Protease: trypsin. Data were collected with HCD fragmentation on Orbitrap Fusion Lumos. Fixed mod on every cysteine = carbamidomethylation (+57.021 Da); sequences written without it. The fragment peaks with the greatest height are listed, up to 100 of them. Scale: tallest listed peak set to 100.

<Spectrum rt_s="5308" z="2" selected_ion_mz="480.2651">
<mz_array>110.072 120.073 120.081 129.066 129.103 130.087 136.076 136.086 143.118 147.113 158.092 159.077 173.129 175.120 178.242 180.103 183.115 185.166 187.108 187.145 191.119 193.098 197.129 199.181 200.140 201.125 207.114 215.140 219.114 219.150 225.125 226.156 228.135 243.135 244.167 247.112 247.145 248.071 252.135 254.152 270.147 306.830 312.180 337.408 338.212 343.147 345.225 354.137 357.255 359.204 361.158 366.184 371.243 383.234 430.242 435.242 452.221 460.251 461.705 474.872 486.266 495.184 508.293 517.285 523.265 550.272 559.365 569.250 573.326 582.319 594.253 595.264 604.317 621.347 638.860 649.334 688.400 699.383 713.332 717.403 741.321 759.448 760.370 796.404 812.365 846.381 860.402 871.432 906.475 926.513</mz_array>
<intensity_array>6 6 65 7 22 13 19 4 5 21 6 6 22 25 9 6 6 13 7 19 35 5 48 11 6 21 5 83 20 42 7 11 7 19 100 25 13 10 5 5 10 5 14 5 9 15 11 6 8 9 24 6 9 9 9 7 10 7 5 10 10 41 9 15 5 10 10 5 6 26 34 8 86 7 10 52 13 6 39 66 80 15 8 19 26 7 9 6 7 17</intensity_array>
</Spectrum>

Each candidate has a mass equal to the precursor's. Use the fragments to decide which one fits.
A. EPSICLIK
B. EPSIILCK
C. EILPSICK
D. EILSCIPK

Answer D: EILSCIPK. For the b and y ions, the match counts are 1 for A, 1 for B, 5 for C and 8 for D.

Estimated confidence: firm
Fragment matches: 244.167 = y2 | 604.317 = y5 | 215.140 = a2 | 717.403 = y6 | 361.158 = LSC internal | 129.103 = y1-18 | 147.113 = y1 | 243.135 = b2 | 343.147 = LSC-18 internal | 517.285 = y4 | 130.087 = y1-17 | 226.156 = y2-18 | 359.204 = y6(2+) | 338.212 = b3-18 | 357.255 = y3 | 225.125 = b2-18 | 699.383 = y6-18